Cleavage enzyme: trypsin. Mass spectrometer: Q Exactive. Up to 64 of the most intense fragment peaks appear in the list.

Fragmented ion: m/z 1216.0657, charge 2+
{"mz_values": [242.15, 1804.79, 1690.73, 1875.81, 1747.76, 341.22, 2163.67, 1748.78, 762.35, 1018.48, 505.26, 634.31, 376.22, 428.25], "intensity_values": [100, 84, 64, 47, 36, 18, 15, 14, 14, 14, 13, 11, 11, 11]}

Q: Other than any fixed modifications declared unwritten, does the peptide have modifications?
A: Nope.

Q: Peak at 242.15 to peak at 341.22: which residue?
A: Gap 99.07: valine (V), residue mass 99.07.

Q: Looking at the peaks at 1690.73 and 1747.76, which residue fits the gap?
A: Gap 57.03: glycine (G), residue mass 57.02.

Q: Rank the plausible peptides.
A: LQVSQAGGPSTEEEQQQEEQTK
Chance of being right: 99%

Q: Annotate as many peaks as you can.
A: y(3) 376.22, y(4) 505.26, y(5) 634.31, y(6) 762.35, y(8) 1018.48, y(14) 1690.73, y(15) 1747.76, y(16) 1804.79, y(17) 1875.81, b(2) 242.15, b(3) 341.22, b(4) 428.25

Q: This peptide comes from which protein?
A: Biopolymer transport protein, ExbD/TolR family (MXAN_6861, Q1CX95), residues 49 to 70.

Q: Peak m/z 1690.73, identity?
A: The ion y(14) accounts for m/z 1690.73: the last 14 residues (PSTEEEQQQEEQTK), charge 1+.

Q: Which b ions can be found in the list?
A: b2, b3 and b4.